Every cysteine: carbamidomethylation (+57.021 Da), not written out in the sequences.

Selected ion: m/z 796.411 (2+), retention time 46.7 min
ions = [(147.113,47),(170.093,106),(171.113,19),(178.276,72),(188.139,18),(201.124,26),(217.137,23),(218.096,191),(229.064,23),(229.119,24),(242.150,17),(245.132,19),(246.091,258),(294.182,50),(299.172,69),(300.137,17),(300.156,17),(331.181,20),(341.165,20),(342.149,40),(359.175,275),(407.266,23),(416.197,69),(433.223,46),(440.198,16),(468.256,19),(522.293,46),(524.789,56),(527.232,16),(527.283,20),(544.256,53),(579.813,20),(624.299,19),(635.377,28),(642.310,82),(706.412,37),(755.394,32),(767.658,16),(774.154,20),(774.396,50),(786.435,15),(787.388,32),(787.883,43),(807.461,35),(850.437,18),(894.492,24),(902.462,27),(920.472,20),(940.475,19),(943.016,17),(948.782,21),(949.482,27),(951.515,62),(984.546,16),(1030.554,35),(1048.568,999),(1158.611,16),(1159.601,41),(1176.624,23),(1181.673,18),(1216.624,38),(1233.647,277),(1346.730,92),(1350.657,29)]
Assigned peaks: 1048.568 (y10) | 1233.647 (y12) | 359.175 (b3) | 246.091 (b2) | 218.096 (a2) | 1346.730 (y13) | 299.172 (internal LGQ) | 416.197 (b4) | 951.515 (y9) | 524.789 (y10 2+) | 544.256 (b5) | 294.182 (y2) | 147.113 (y1) | 522.293 (y4) | 1159.601 (y11-NH3) | 342.149 (b3-NH3) | 1216.624 (y12-NH3) | 706.412 (y6) | 1030.554 (y10-H2O) | 807.461 (y7) | 635.377 (y5) | 201.124 (internal LD-CO) | 894.492 (y8) | 229.119 (internal LD) | 229.064 (b2-NH3) | 407.266 (y3) | 1176.624 (y11) | 217.137 (internal ML-CO) | 579.813 (y11-H2O 2+) | 331.181 (a3) | 527.283 (internal PGSTAL) | 341.165 (b3-H2O) | 245.132 (internal ML) | 171.113 (internal LG) | 300.156 (internal ALD) | 527.232 (b5-NH3) | 1158.611 (y11-H2O)
Top hit: NMLGQPGSTALDLFK [99%]
Mods: none
Molecular formula: C70H114N18O22S
Calculated monoisotopic mass: 1590.8076 Da
Intensity explained: 79%
Bonds covered: 13 of 14
Measured neutral mass: 1590.807 Da
Specificity: one end was not made by the enzyme
Residues the ladder does not order: N1-M2

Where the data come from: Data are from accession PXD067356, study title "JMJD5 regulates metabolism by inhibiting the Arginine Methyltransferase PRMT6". The study's record names Homo sapiens and Mus musculus. Recorded for this sample: genotype: JMJD5 catalytically dead mutant. The proteins underwent trypsin digestion. Fragmentation by HCD; spectra measured on Orbitrap Fusion Lumos.